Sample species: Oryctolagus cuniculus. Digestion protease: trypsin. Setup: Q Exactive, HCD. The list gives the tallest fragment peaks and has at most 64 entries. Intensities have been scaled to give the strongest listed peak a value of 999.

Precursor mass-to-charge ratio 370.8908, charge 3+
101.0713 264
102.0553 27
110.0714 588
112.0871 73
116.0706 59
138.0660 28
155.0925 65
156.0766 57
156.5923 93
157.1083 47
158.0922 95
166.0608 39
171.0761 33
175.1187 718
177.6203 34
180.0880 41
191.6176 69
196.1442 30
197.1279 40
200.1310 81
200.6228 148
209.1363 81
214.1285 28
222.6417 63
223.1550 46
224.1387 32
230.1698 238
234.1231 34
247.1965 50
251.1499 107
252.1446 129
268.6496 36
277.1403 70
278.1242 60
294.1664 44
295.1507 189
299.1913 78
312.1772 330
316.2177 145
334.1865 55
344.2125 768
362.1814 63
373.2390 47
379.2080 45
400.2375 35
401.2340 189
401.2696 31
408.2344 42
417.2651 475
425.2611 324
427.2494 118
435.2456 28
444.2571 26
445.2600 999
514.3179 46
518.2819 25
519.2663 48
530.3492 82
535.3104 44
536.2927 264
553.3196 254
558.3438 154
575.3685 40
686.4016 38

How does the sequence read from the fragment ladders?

The precursor m/z of 370.8908 at charge 3+ translates to a neutral mass of 1109.651 Da.

y series from the C-terminal end, starting value H2O + H+ (19.018):
y1 175.1187: +156.1009 = R
y2 312.1772: +137.0585 = H
y3 425.2611: +113.0839 = L/I
y4 553.3196: +128.0585 = Q
From the final y ion to the full peptide (MH+): 557.34 = a stretch of undetermined residues

b series, read from the N-terminus, starting from a proton (1.007):
b1 344.2125: +343.2052 = N with the terminal +229.16
b2 445.2600: +101.0475 = T
b3 558.3438: +113.0838 = L/I
b4 686.4016: +128.0578 = Q
Delta (MH+ - H2O - last b): 406.25 = a stretch of undetermined residues

Spectrum assigned to [+229.1629]-NTLQLHR (calc. 1109.651 Da). The mass differences alone cannot distinguish L from I.

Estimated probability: 0.99
Peak assignments: 175.1187 (y1) | 312.1772 (y2) | 156.5923 (y2^2) | 425.2611 (y3) | 553.3196 (y4) | 344.2125 (b1) | 445.2600 (b2) | 558.3438 (b3) | 686.4016 (b4) | 157.1083 (y1-H2O) | 158.0922 (y1-NH3) | 294.1664 (y2-H2O) | 295.1507 (y2-NH3) | 408.2344 (y3-NH3) | 535.3104 (y4-H2O) | 536.2927 (y4-NH3) | 268.6496 (y4-NH3^2) | 427.2494 (b2-H2O) | 316.2177 (a1) | 417.2651 (a2) | 530.3492 (a3) | 223.1550 (LH-CO internal) | 251.1499 (LH internal) | 379.2080 (QLH internal) | 101.0713 (Q immonium) | 110.0714 (H immonium) | 112.0871 (R-NH3 immonium) | 230.1698 (whole tag)